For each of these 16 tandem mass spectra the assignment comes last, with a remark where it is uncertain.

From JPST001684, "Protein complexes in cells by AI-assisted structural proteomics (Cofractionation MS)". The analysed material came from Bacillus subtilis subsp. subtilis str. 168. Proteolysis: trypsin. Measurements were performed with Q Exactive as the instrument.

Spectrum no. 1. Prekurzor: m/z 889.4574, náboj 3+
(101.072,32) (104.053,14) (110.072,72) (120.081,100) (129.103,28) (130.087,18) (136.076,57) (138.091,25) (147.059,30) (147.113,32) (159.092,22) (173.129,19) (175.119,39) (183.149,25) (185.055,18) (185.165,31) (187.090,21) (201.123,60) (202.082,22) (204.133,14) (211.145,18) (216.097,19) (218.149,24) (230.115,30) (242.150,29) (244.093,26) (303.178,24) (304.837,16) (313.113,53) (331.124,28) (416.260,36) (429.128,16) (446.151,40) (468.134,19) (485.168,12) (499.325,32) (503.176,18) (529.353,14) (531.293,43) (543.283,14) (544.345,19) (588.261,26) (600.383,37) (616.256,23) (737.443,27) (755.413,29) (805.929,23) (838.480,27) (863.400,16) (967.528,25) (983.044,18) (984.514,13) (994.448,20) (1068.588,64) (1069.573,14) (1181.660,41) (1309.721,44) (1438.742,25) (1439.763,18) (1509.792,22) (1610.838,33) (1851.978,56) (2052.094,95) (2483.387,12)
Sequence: no confident match
Measured neutral mass: 2665.350 Da

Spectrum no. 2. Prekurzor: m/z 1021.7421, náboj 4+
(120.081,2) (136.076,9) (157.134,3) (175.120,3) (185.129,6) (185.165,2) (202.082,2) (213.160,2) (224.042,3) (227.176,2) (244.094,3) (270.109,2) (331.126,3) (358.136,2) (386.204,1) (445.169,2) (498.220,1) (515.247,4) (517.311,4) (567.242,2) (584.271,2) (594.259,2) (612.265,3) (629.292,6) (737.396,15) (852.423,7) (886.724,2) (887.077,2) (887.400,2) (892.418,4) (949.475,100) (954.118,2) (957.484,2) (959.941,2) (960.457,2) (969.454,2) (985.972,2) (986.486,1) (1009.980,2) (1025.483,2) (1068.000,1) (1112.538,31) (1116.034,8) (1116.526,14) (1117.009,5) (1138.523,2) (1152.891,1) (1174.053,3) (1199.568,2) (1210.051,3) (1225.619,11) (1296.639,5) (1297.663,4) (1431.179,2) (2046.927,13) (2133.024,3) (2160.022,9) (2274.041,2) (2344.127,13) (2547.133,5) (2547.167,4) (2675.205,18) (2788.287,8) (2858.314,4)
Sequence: LASNEN[-17.0265]PYGC[+71.0371]SEAAKEALHHEIQQLALYPDGYSAALR [speculative] / LASNENPYGC[+71.0371]SEAAKEALHHEIQ[-17.0265]QLALYPDGYSAALR [speculative]
Measured neutral mass: 4082.939 Da
Assignments (best match): y9 at 949.475, y10 at 1112.538, b24 at 2675.205, y7 at 737.396, b30^3 at 1116.526, y11 at 1225.619, imm. Y at 136.076, b25 at 2788.287, y8 at 852.423, b2 at 185.129, b24^3 at 892.418, b5 at 515.247, y5 at 517.311, b23 at 2547.167, y1 at 175.120, a2 at 157.134, b6 at 612.265, int SNE at 331.126, b22^2 at 1210.051, int NE at 244.094, int SN at 202.082, int PDG at 270.109, a6 at 584.271, b6-H2O at 594.259, b5-NH3 at 498.220, b4 at 386.204

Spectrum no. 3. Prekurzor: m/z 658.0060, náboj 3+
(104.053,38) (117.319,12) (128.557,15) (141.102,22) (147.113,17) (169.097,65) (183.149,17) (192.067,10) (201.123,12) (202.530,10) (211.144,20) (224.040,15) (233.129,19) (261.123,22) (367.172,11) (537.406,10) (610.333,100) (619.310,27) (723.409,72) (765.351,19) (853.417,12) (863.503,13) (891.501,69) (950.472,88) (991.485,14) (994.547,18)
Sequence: RLAGPDIPAMPYAPTME(me)K [speculative]
Measured neutral mass: 1970.996 Da
Assignments: b6 at 610.333, y8 at 950.472, b7 at 723.409, b9 at 891.501, int PA at 169.097, imm. M at 104.053, y5 at 619.310, int PA-CO at 141.102, int PY at 261.123, int IP at 211.144, int PY-CO at 233.129, y1 at 147.113, int IP-CO at 183.149, y7 at 853.417

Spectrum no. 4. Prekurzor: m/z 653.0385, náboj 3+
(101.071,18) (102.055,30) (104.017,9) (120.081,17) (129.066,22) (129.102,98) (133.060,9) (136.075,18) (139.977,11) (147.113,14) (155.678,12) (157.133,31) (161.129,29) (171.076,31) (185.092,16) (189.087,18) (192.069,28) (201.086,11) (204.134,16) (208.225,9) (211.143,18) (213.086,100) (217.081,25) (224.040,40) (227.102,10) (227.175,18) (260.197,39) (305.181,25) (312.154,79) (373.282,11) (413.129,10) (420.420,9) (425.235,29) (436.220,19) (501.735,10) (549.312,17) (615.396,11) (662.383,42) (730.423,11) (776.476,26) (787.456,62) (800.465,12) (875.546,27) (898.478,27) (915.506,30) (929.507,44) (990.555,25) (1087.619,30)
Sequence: none found
Measured neutral mass: 1956.094 Da

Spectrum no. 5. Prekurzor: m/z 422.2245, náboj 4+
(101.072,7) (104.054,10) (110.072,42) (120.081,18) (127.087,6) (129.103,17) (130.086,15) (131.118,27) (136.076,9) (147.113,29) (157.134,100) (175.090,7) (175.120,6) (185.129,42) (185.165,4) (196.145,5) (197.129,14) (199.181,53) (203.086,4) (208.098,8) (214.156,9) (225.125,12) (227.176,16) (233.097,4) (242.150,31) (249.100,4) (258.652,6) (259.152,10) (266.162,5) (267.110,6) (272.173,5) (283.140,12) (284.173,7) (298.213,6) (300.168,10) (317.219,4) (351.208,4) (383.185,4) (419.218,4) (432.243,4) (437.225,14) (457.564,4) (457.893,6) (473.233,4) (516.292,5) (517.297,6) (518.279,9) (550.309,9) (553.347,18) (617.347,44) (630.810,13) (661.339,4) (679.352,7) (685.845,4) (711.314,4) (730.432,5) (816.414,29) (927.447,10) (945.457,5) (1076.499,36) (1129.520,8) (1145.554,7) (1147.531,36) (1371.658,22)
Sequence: ALLQLAMEHEIH(ox)HK [fair] / ALLQLAMEHEIHH(ox)K [speculative]
Measured neutral mass: 1684.869 Da
Assignments (best match): a2 at 157.134, int LL-CO at 199.181, imm. H at 110.072, b2 at 185.129, y9 at 1147.531, y8 at 1076.499, int LQ at 242.150, y6 at 816.414, y1 at 147.113, y11-NH3 at 1371.658, y1-H2O at 129.103, int LL at 227.176, y1-NH3 at 130.086, y3 at 437.225, y10^2 at 630.810, imm. M at 104.054, y7-H2O at 927.447, y4 at 550.309, int LQ-CO at 214.156, y9-H2O at 1129.520, y5 at 679.352, int AM-CO at 175.090, y2 at 284.173, imm. Q at 101.072, int EH at 267.110, b3 at 298.213, y2-H2O at 266.162, y7 at 945.457, y7^2 at 473.233, y5-H2O at 661.339, y3-H2O at 419.218, y11-H2O^2 at 685.845, int AM at 203.086, int EH-H2O at 249.100, y9^3 at 383.185

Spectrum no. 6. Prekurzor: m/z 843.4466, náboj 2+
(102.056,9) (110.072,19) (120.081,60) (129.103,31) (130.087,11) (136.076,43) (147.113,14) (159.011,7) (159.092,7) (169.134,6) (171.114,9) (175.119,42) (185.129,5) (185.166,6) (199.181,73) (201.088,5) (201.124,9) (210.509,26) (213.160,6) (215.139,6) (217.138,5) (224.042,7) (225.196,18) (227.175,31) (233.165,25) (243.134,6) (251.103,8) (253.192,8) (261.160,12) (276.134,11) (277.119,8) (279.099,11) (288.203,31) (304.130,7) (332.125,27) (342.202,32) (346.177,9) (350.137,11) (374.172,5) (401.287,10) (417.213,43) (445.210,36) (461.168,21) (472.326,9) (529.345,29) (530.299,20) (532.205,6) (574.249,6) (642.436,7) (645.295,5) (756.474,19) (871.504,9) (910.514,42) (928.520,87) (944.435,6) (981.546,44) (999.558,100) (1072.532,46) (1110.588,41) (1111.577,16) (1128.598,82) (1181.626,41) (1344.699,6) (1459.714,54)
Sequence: LLDYAE(-h2o)AGDNIGALLR [tentative] / LLDYAEAGD(-h2o)NIGALLR [speculative]
Measured neutral mass: 1684.879 Da
Assignments (best match): y10 at 999.558, y9 at 928.520, a2 at 199.181, y14 at 1459.714, y10-H2O at 981.546, imm. Y at 136.076, y1 at 175.119, y9-H2O at 910.514, y11 at 1110.588, y12 at 1181.626, b3 at 342.202, y2 at 288.203, b2 at 227.175, y5 at 529.345, int DYAE(-h2o) at 461.168, y7 at 756.474, int DY at 279.099, int DYA at 350.137, y3 at 401.287, int IG at 171.114, y8 at 871.504, y4 at 472.326, int DY-CO at 251.103, y6 at 642.436, y13 at 1344.699, int AL at 185.129

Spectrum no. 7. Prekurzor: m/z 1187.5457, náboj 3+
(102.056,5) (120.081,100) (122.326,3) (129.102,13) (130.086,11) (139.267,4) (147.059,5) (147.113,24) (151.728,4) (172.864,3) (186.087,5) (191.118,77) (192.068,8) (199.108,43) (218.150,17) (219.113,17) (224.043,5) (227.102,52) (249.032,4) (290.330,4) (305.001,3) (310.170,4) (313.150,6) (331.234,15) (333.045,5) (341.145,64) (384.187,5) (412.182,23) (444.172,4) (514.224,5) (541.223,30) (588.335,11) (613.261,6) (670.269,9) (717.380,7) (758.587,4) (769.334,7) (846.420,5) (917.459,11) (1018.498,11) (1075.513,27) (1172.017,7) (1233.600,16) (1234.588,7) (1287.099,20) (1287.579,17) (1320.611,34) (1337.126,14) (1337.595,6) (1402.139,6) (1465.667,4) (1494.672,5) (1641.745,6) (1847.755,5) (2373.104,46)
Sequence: AFPENAEEVTESDRVLMFC[+71.0371]SGTGTAEEQELAK at M+1 [good]
Species: Bacillus subtilis
Measured neutral mass: 3559.615 Da (M+1 peak)
Assignments: imm. F at 120.081, a2 at 191.118, int PEN at 341.145, int PE at 227.102, int PE-CO at 199.108, y13 at 1320.611, int PENAE at 541.223, y10 at 1075.513, y1 at 147.113, int PENA at 412.182, y23^2 at 1287.099, y2 at 218.150, b2 at 219.113, y12 at 1233.600, y3 at 331.234, y1-H2O at 129.102, y8 at 917.459, y9 at 1018.498, y1-NH3 at 130.086, y5 at 588.335, int PENAEE at 670.269, y6 at 717.380, y15 at 1641.745, b6-NH3 at 613.261, y14 at 1494.672, y7 at 846.420, int NA at 186.087, imm. E at 102.056, y26^2 at 1465.667, int ENAE at 444.172

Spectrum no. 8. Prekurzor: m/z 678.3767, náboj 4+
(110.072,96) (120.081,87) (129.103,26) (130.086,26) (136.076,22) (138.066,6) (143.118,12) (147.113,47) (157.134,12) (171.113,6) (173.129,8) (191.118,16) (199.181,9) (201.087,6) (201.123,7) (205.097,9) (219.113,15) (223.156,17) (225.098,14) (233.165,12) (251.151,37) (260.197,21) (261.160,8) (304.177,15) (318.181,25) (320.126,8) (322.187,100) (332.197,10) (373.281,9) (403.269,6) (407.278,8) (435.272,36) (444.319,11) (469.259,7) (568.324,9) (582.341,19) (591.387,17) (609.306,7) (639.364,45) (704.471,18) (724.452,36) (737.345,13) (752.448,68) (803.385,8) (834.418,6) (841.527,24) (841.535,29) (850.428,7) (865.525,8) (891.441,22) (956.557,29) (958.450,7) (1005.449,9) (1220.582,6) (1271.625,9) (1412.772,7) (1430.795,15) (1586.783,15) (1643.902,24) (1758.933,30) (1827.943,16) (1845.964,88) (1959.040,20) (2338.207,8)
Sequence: ALHLFGLLSDGGVHSHIN(deam)HLFALLK [firm]
Elemental formula: C127H196N34O32
Error: +0.8 ppm
Species: Bacillus subtilis
Measured neutral mass: 2709.478 Da
Residues whose order the peaks leave open: A1-H3, G11-V13, H14-I17
Assignments: b3 at 322.187, imm. H at 110.072, y17 at 1845.964, imm. F at 120.081, b7 at 752.448, y1 at 147.113, b6 at 639.364, int LH at 251.151, b4 at 435.272, a7 at 724.452, y16 at 1758.933, y8 at 956.557, y1-NH3 at 130.086, y1-H2O at 129.103, int LFG at 318.181, y15 at 1643.902, y7 at 841.527, y2 at 260.197, y18 at 1959.040, b5 at 582.341, y6 at 704.471, y5 at 591.387, int LH-CO at 223.156, int FA-CO at 191.118, y17-H2O at 1827.943, y12 at 1430.795, b3-H2O at 304.177, int FA at 219.113, int HS at 225.098, int LF-CO at 233.165, a2 at 157.134, int GL-CO at 143.118, y4 at 444.319, int LFA at 332.197, int FG at 205.097, y3 at 373.281, b8 at 865.525, b22 at 2338.207, a4 at 407.278, int LF at 261.160, int LS-CO at 173.129, int LS at 201.123, int HLFA at 469.259, y12-H2O at 1412.772, int GL at 171.113

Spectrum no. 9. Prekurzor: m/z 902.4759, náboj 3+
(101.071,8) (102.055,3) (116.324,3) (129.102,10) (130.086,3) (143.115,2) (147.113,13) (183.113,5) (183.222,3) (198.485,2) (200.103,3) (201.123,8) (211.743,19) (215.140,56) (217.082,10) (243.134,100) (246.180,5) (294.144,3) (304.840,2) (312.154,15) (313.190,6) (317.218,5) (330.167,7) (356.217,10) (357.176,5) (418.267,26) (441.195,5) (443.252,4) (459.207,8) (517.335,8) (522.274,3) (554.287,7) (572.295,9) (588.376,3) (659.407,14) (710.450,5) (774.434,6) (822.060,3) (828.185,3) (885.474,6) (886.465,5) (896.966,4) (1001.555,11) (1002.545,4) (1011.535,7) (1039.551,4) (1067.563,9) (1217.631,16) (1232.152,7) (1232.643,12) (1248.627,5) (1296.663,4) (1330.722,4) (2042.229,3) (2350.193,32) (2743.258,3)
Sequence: IELSEIEVQLAQLSEVQDAAVTAVK plus a sodium ion in place of a proton (+21.982 Da), site not determined [good]
Measured neutral mass: 2704.406 Da
Assignments: b2 at 243.134, a2 at 215.140, y22 at 2350.193, y4 at 418.267, y12 at 1217.631, int ELS-H2O at 312.154, y7 at 659.407, y1 at 147.113, y10 at 1001.555, b3 at 356.217, y1-H2O at 129.102, int SE at 217.082, b5 at 572.295, y20^2 at 1067.563, y4-NH3^2 at 201.123, imm. Q at 101.071, int ELSE at 459.207, y5 at 517.335, b5-H2O at 554.287, int ELS at 330.167, y23^2 at 1232.152, y8 at 774.434, y9-NH3 at 885.474, int EVQ at 357.176, y2 at 246.180, y3 at 317.218, y24^2 at 1296.663, y13 at 1330.722, b4 at 443.252, y1-NH3 at 130.086, imm. E at 102.055, y6 at 588.376, int AQ at 200.103

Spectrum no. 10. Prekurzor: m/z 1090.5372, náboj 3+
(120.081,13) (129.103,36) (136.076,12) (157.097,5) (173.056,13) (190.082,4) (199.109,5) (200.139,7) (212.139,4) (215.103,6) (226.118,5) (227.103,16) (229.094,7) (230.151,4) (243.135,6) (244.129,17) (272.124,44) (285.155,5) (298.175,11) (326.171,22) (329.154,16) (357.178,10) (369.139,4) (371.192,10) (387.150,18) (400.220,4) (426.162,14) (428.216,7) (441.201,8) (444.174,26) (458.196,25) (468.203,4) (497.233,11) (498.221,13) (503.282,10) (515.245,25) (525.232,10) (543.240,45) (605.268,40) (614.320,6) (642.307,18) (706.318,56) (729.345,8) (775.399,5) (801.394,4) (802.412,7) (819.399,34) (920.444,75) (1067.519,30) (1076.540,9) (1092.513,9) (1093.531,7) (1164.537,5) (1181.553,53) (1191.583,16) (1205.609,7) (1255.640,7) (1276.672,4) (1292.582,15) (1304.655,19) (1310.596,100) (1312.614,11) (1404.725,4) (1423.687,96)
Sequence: DGVDGVVSSTKPLSYGGNIIENFTLTFEN(-nh3)GR [fair]
Measured neutral mass: 3268.590 Da
Assignments: y11 at 1310.596, y12 at 1423.687, y8 at 920.444, y6 at 706.318, y10 at 1181.553, b6 at 543.240, b3 at 272.124, y5 at 605.268, int GV-CO at 129.103, y7 at 819.399, y9 at 1067.519, b5 at 444.174, a6 at 515.245, y4 at 458.196, b4 at 387.150, b7 at 642.307, a3 at 244.129, y3 at 329.154, y11-H2O at 1292.582, b5-H2O at 426.162, b2 at 173.056, imm. F at 120.081, imm. Y at 136.076, int PLS at 298.175, int VDGV at 371.192, b6-H2O at 525.232, int IEN at 357.178, b8 at 729.345, b13 at 1255.640, b22-NH3^2 at 1093.531, int GGN at 229.094, int IE at 243.135, int VD at 215.103, int GNI at 285.155, y10-NH3 at 1164.537, int GV at 157.097, y26-H2O^2 at 1404.725, int TK at 230.151, b4-H2O at 369.139, y7-H2O at 801.394, int TK-H2O at 212.139

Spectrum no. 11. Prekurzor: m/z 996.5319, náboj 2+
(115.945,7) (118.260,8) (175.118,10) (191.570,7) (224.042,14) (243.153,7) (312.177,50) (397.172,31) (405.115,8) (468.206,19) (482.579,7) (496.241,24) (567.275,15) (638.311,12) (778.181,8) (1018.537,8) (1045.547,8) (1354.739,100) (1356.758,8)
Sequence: D(-h2o)GEIVAAPVLALSLSFDHR [speculative] / DGE(-h2o)IVAAPVLALSLSFDHR [speculative]
Measured neutral mass: 1991.049 Da
Assignments (best match): y12 at 1354.739, y2 at 312.177, b4 at 397.172, b5 at 496.241, b6 at 567.275, b7 at 638.311, y1 at 175.118, y9 at 1045.547, b11 at 1018.537

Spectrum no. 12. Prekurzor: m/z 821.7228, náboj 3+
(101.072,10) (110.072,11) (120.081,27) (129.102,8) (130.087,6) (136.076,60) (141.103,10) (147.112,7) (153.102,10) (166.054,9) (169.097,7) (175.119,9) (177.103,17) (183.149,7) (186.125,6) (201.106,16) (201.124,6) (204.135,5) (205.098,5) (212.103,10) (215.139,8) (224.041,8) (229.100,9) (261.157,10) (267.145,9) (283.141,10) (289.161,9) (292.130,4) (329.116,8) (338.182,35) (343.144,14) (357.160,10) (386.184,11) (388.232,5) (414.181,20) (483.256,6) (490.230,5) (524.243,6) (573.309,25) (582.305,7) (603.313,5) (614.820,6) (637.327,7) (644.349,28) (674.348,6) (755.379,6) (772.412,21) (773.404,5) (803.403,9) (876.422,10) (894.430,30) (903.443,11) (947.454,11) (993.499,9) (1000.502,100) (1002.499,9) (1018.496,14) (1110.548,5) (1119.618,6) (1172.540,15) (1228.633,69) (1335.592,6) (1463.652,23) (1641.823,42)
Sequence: GFGILN(-nh3)HTFDSYQPMQAGQVGGR [fair]
Measured neutral mass: 2462.147 Da
Assignments: y10 at 1000.502, imm. Y at 136.076, y7 at 644.349, imm. F at 120.081, y6 at 573.309, b13 at 1463.652, y8 at 772.412, a2 at 177.103, int PM-CO at 201.106, b11 at 1172.540, imm. H at 110.072, y9 at 903.443, int HTF at 386.184, imm. Q at 101.072, int QPM at 357.160, y1 at 175.119, int PM at 229.100, y3 at 289.161, y8-NH3 at 755.379, b12 at 1335.592, b2 at 205.098, y4 at 388.232, int YQ at 292.130

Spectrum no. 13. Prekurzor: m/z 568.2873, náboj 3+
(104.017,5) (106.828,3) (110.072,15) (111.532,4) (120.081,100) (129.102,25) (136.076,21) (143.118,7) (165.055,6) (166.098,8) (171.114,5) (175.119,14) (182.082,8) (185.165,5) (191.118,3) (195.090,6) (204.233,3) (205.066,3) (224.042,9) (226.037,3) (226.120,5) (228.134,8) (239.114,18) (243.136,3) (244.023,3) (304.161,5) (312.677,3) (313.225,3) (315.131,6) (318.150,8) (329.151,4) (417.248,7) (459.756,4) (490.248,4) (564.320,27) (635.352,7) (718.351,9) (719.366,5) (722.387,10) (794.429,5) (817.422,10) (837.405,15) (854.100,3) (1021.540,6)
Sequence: IKYN(deam)GAAFDSAFIER [good]
Elemental formula: C78H115N19O24
Error: +2.2 ppm
Species: Bacillus subtilis
Measured neutral mass: 1701.840 Da
Residues whose order the peaks leave open: I1-A7
Assignments: imm. F at 120.081, y4 at 564.320, imm. Y at 136.076, y7 at 837.405, y1 at 175.119, y6 at 722.387, y3 at 417.248, y5 at 635.352, int N(deam)GAA at 315.131, y2 at 304.161, b7 at 719.366, int IE at 243.136

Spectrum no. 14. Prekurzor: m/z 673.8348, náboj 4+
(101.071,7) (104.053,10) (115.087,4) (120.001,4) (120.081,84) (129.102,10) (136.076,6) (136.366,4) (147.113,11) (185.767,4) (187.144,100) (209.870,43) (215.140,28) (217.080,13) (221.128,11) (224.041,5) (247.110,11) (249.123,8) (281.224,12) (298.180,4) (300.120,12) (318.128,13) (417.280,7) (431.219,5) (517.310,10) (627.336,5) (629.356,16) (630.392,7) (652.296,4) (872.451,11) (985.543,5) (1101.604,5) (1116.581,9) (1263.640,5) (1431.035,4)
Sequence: TITDTLFSTAM(ox)ETFMLENPDAAKK at M+1 [good]
Elemental formula: C117H187N27O41S2
Species: Bacillus subtilis
Measured neutral mass: 2691.310 Da (M+1 peak)
Residues whose order the peaks leave open: T1-I2, T3-D4, T5-T13, E17-N18, P19-D20, A21-K23
Assignments: a2 at 187.144, imm. F at 120.081, b2 at 215.140, y6 at 629.356, int TDT at 318.128, int TDT-H2O at 300.120, int TF-CO at 221.128, y1 at 147.113, y8 at 872.451, imm. M at 104.053, y1-H2O at 129.102, y10 at 1116.581, int TF at 249.123, y4 at 417.280, y11 at 1263.640, b6-H2O at 627.336, y9 at 985.543, b4 at 431.219, b3-H2O at 298.180

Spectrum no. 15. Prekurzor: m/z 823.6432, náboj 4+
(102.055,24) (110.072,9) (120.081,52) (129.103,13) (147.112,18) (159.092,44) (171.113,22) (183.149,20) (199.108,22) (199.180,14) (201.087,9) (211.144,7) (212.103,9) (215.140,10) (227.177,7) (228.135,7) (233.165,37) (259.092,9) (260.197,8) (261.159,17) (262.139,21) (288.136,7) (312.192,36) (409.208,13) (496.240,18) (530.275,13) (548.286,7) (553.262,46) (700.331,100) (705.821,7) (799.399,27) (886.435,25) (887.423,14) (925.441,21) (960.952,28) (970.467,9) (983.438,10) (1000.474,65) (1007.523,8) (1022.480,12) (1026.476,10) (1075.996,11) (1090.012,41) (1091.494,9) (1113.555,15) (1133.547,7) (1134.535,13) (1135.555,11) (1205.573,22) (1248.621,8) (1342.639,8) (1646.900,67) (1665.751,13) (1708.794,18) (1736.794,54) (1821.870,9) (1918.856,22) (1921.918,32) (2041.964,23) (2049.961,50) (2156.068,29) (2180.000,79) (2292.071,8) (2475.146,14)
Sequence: LFWTLLSPNGGGEPTGALAEEINSVFGSFDK with a calcium ion in place of two protons (+37.947 Da) (unlocalised) [good]
Species: Bacillus subtilis
Measured neutral mass: 3290.544 Da
Assignments: y6 at 700.331, y9 at 1000.474, b17 at 1736.794, imm. F at 120.081, b20 at 2049.961, y5 at 553.262, imm. W at 159.092, a2 at 233.165, y7 at 799.399, y8 at 886.435, imm. E at 102.055, int PT-CO at 171.113, int PT at 199.108, y2 at 262.139, y1 at 147.112, a17 at 1708.794, y4 at 496.240, b2 at 261.159, y10 at 1113.555, int LL-CO at 199.180, b24-H2O at 2475.146, y3 at 409.208, b16 at 1665.751, b4-H2O at 530.275, y1-H2O at 129.103, y9-NH3 at 983.438, int TL at 215.140, int EE at 259.092, int PN at 212.103, int AE at 201.087, b22 at 2292.071, int LL at 227.177, b4 at 548.286, int IN at 228.135, int WT at 288.136

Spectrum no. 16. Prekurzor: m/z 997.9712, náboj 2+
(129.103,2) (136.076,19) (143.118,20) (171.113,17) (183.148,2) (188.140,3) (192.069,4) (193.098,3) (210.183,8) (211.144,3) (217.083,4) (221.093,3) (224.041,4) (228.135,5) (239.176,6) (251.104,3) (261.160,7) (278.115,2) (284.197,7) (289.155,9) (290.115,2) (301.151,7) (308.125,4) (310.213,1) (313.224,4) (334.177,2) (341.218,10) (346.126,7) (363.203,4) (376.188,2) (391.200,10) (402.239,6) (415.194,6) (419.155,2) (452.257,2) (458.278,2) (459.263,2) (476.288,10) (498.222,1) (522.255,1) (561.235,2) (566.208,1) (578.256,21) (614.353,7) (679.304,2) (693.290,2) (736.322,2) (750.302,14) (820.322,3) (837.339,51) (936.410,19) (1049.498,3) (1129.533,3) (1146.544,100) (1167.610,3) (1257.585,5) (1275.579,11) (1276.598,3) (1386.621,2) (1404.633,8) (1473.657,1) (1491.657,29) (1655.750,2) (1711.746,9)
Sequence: GILGYSEEPLVSGDYNGN(-nh3)K [tentative] / GILGYSEEPLVSGDYN(-nh3)GNK [speculative]
Measured neutral mass: 1993.928 Da
Assignments (best match): y11 at 1146.544, y8 at 837.339, y14 at 1491.657, y5 at 578.256, a2 at 143.118, imm. Y at 136.076, y9 at 936.410, b2 at 171.113, y7 at 750.302, y12 at 1275.579, b4 at 341.218, y16 at 1711.746, y13 at 1404.633, int SEE at 346.126, b3 at 284.197, y3 at 301.151, y4 at 415.194, y12-H2O at 1257.585, a4 at 313.224, int SE at 217.083, int GYS at 308.125, int YS at 251.104, int PL at 211.144, y10 at 1049.498, int GY at 221.093, y8-NH3 at 820.322, y11-NH3 at 1129.533, int GY-CO at 193.098, int YN at 278.115, y5-NH3 at 561.235, y1-H2O at 129.103, y13-H2O at 1386.621, int GYS-H2O at 290.115, int PL-CO at 183.148, int LGY at 334.177, y6 at 693.290, y14-H2O at 1473.657, int PLV at 310.213